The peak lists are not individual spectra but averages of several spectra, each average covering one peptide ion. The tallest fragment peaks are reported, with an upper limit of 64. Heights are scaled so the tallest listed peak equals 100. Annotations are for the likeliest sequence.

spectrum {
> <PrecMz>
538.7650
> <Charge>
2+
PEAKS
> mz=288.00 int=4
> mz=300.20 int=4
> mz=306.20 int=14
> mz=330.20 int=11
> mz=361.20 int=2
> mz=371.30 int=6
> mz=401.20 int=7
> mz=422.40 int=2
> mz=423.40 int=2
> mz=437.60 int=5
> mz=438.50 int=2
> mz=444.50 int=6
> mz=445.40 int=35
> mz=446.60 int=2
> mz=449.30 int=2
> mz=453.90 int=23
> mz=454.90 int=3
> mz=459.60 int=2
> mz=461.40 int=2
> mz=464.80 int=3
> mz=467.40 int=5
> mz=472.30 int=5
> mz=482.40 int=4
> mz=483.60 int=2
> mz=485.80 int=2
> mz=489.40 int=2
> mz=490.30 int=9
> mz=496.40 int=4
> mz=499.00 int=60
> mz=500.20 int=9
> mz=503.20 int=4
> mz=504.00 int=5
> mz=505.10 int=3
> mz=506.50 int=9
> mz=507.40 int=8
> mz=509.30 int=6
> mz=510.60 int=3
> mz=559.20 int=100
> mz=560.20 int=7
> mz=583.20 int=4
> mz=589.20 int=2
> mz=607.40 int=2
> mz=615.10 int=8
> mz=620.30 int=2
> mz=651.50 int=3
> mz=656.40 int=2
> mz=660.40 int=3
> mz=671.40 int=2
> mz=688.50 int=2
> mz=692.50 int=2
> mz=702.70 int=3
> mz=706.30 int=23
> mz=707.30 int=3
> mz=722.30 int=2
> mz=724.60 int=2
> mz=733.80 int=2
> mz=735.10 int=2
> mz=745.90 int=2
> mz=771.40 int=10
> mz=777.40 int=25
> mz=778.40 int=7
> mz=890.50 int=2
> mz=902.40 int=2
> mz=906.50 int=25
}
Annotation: y2 (306.20), y5 (559.20), y6 (706.30), y7 (777.40), y8 (906.50), y8²⁺ (453.90), b3 (300.20), b4 (371.30), b6 (615.10), b8 (771.40), a5 (490.30), y5+i (560.20), y6+i (707.30), y7+i (778.40)
Potential peptides: {"AVEAM(+15.99)PGVMR": "very high, 99%"}
PTMs: oxidation on M5; Chemical formula: C44H77N13O14S2; Calculated monoisotopic mass: 1075.5154 Da; Cleavages seen: 6 of 9; From protein: Delta-aminolevulinic acid dehydratase (hemB, P0ACB2); Residues: 46-55; Taxon: Escherichia coli; Order not shown by the fragments: A1-V2, G7-V8, M9-R10

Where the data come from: Derived from Escherichia coli. For these spectra the fragmentation method was CID. MS2 resolution: low (0.5 m/z tolerance).